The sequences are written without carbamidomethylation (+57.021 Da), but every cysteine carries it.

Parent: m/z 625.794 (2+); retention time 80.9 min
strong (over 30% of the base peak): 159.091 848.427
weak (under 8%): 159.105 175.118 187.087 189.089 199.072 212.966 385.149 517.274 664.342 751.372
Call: DTWPSFAEAAR
Match confidence: 99%
Elemental formula: C56H79N15O18
Explained intensity: 93%
Protein match: Glutamyl-tRNA(Gln) amidotransferase subunit A (gatA, A0AAD3X4W2)
Stretches of unproven order: D1-W3, A7-A10
Annotated peaks: 159.091: Imm-W; 848.427: y8; 664.342: y6; 751.372: y7; 517.274: y5; 189.089: a2; 385.149: b3-H2O; 175.118: y1; 199.072: b2-H2O

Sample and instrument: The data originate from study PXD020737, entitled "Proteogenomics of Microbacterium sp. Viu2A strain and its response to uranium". Biological source: Microbacterium sp. Recorded for this sample: strain: Viu2A. For digestion, trypsin was used. Acquisition was done on Q Exactive HF.